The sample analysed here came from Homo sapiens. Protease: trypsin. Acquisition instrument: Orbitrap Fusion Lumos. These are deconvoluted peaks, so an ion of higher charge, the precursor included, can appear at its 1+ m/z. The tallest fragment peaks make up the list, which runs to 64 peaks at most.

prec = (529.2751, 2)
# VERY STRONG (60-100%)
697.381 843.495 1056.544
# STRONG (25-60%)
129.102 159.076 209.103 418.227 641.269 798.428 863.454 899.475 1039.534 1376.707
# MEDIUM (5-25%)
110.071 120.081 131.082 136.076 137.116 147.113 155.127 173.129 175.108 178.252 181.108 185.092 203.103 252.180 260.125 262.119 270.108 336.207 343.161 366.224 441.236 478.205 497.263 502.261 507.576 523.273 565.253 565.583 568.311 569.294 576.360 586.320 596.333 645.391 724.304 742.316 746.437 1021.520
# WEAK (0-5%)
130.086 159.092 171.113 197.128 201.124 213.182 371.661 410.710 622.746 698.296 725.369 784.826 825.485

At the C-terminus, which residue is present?
K (lysine).

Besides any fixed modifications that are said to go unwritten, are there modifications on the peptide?
Yes, namely a heavy SILAC label on K10.

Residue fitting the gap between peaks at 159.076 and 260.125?
The separation is 101.049, consistent with threonine (T) at residue mass 101.048.

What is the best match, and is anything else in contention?
- SATTTVMNPK[Label:13C(6)15N(2)] (confidence 99%)

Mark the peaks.
155.13 → y1
252.18 → y2
366.22 → y3
497.26 → y4
596.33 → y5
697.38 → y6
798.43 → y7
899.48 → y8
159.08 → b2
260.13 → b3
137.12 → y1-H2O
441.24 → y8-H2O^2+
343.16 → b4-H2O
131.08 → a2

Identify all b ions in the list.
b2 and b3.

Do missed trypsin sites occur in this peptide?
The peptide contains none.

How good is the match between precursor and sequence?
Calculated m/z 529.2755 implies an error of -0.8 ppm.